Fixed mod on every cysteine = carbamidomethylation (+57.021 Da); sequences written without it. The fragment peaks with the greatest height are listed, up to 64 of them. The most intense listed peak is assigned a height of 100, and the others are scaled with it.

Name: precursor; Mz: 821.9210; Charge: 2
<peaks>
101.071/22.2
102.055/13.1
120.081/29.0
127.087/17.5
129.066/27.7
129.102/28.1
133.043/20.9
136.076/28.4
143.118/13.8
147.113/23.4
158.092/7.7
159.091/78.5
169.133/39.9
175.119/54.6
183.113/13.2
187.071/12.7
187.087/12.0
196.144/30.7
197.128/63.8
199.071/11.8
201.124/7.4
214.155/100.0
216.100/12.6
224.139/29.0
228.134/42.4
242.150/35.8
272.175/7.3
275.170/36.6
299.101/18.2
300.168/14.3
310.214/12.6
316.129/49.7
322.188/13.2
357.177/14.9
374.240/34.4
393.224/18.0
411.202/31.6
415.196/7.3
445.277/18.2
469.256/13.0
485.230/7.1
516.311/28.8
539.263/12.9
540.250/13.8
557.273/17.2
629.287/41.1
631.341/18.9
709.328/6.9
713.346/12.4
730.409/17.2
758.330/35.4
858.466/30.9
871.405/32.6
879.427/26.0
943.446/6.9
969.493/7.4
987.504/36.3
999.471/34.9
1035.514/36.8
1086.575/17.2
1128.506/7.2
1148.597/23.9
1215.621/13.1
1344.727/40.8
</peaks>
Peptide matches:
  QIWEVEGAVDAAVGAK 90%
Mods: none
Formula: C73H115N19O24
Calculated monoisotopic mass: 1641.8362 Da
Mass error: -5.3 ppm
Explained intensity: 46%
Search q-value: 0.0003
Order taken from the database: Q1-I2, G7-A8, G14-A15
Peak labels: 101.071 a1+, 102.055 E immonium, 129.102 y1-H2O+, 147.113 y1+, 159.091 W immonium, 201.124 y2-NH3+, 214.155 a2+, 224.139 b2-H2O+, 228.134 int. GAV, 242.150 b2+, 275.170 y3+, 357.177 int. VEGA, 374.240 y4+, 411.202 b3-NH3+, 415.196 int. WEV, 445.277 y5+, 516.311 y6+, 539.263 b4-H2O+, 540.250 b4-NH3+, 557.273 b4+, 631.341 y7+, 730.409 y8+, 858.466 y10+, 969.493 y11-H2O+, 987.504 y11+, 1086.575 y12+, 1215.621 y13+

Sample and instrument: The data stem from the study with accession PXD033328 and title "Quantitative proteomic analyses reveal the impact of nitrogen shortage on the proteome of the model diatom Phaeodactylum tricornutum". The sample was prepared from Phaeodactylum tricornutum. Experimental condition: strain: Pt1 CCMP2561; material: cells; time: 7 days. Digestion was done with trypsin. The peptide ions were fragmented by HCD; the mass spectrometer was Q Exactive HF.